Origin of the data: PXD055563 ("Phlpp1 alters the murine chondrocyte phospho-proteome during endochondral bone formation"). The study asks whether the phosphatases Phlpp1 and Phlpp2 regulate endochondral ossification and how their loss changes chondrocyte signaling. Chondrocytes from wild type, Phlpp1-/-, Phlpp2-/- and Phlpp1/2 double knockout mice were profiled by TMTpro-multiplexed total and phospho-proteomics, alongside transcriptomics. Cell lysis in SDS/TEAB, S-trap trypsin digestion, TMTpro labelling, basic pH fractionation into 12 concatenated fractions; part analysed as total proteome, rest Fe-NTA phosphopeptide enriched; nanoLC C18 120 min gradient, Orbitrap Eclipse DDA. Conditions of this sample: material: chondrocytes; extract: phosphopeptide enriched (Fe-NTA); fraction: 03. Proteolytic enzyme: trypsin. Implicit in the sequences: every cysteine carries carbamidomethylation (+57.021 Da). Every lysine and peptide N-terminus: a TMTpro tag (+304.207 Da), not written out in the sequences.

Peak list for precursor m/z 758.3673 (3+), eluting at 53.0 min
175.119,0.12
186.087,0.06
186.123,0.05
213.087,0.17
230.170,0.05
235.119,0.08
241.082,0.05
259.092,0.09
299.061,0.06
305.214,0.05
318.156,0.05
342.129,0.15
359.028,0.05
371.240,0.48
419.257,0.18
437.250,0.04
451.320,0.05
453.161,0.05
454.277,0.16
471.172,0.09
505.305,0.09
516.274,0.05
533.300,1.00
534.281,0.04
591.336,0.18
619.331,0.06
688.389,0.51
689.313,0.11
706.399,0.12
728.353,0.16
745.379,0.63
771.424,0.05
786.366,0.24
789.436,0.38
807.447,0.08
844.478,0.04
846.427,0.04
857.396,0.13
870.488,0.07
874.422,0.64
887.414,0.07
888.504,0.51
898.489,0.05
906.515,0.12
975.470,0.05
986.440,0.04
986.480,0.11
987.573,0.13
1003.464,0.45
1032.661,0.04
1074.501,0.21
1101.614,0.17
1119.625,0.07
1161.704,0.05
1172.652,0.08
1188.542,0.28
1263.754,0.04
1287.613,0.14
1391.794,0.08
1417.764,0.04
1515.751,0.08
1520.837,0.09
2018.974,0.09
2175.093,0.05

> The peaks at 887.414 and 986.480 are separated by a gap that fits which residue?
The peaks are 99.066 apart, matching valine (V) with residue mass 99.068.

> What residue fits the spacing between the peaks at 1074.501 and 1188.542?
The step is 114.041; asparagine (N) has residue mass 114.043 and matches it.

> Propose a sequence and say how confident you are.
NNPDEEANVVTPHT[+79.9663]PVR
Estimated confidence: confident

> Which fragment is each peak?
175.119 [y1+]; 186.087 [int AN]; 186.123 [y3++]; 213.087 [int PD]; 235.119 [int PH]; 241.082 [int EE-H2O]; 259.092 [int EE]; 305.214 [intact tag]; 342.129 [int PDE]; 371.240 [y3+]; 419.257 [b1+]; 454.277 [y4-H3PO4+]; 471.172 [int PDEE]; 505.305 [a2+]; 516.274 [b2-NH3+]; 533.300 [b2+]; 591.336 [y5-H3PO4+]; 688.389 [y6-H3PO4+]; 689.313 [y5+]; 728.353 [b4-NH3+]; 745.379 [b4+]; 786.366 [y6+]; 789.436 [y7-H3PO4+]; 846.427 [a5+]; 857.396 [b5-NH3+]; 874.422 [b5+]; 887.414 [y7+]; 888.504 [y8-H3PO4+]; 975.470 [a6+]; 986.440 [b6-NH3+]; 986.480 [y8+]; 987.573 [y9-H3PO4+]; 1003.464 [b6+]; 1074.501 [b7+]; 1101.614 [y10-H3PO4+]; 1172.652 [y11-H3PO4+]; 1188.542 [b8+]; 1287.613 [b9+]

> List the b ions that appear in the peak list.
b1, b2, b4, b5, b6, b7, b8 and b9.

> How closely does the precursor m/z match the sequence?
That is an error of -0.4 ppm, since the calculated m/z is 758.3676.